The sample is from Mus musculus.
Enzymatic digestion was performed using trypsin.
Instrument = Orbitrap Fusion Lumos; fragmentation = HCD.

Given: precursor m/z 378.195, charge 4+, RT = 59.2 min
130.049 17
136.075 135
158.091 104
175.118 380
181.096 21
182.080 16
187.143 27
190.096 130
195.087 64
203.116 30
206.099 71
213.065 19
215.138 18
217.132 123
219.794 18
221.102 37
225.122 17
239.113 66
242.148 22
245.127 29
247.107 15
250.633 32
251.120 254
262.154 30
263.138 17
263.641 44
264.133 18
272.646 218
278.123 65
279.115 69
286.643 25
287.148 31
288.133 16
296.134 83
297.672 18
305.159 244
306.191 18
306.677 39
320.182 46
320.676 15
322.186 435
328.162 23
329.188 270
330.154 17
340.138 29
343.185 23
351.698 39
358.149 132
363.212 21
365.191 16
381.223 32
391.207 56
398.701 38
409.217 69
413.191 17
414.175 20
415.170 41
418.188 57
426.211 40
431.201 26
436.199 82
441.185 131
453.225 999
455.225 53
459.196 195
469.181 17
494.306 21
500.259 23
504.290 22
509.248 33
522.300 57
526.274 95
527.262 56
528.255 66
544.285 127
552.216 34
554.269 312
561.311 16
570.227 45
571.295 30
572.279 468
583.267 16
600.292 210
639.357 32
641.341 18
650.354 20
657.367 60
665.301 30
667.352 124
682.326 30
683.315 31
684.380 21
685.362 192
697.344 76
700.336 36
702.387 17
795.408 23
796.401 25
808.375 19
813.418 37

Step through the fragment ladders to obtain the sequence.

A neutral mass of 1508.751 Da follows from the precursor at m/z 378.195 with charge 4+.

y series, C-terminal end first, starting from the mass of water plus a proton (19.018):
y1 175.118: +156.100 = R
y2 322.186: +147.068 = F
y3 453.225: +131.039 = M
y4 600.292: +147.067 = F
y5 697.344: +97.052 = P
What is left from the last y ion to MH+: 812.41 = an unresolved gap

b series from the N-terminal end, starting value H+ (1.007):
b? 358.149: +357.142 = an unresolved gap
b? 459.196: +101.047 = T
b? 572.279: +113.083 = L/I
b? 685.362: +113.083 = L/I
b? 813.418: +128.056 = Q

Reading, N- to C-terminus: <gap 357.142>TLLQPFMFR (unresolved stretches are given as masses). L is written for L/I.

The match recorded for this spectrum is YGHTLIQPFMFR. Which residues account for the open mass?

357.142 Da is YGH, whose residues add up to 357.144.
The peptide's calculated mass is 1508.760 Da.

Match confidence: confident
Annotation: 136.075 is imm. Y | 158.091 is y1-NH3 | 175.118 is y1 | 187.143 is internal TL-CO | 195.087 is internal GH | 215.138 is internal TL | 217.132 is internal PF-CO | 221.102 is internal HT-H2O | 239.113 is internal HT | 242.148 is internal IQ | 245.127 is internal PF | 251.120 is internal FM-CO | 278.123 is internal GHT-H2O | 279.115 is internal FM | 286.643 is b5^2 | 296.134 is internal GHT | 305.159 is y2-NH3 | 322.186 is y2 | 330.154 is a3 | 340.138 is b3-H2O | 343.185 is b6^2 | 358.149 is b3 | 398.701 is b7-NH3^2 | 409.217 is internal GHTL | 431.201 is a4 | 436.199 is y3-NH3 | 441.185 is b4-H2O | 453.225 is y3 | 459.196 is b4 | 544.285 is a5 | 554.269 is b5-H2O | 572.279 is b5 | 583.267 is y4-NH3 | 600.292 is y4 | 657.367 is a6 | 667.352 is b6-H2O | 685.362 is b6 | 697.344 is y5 | 795.408 is b7-H2O | 796.401 is b7-NH3 | 808.375 is y6-NH3 | 813.418 is b7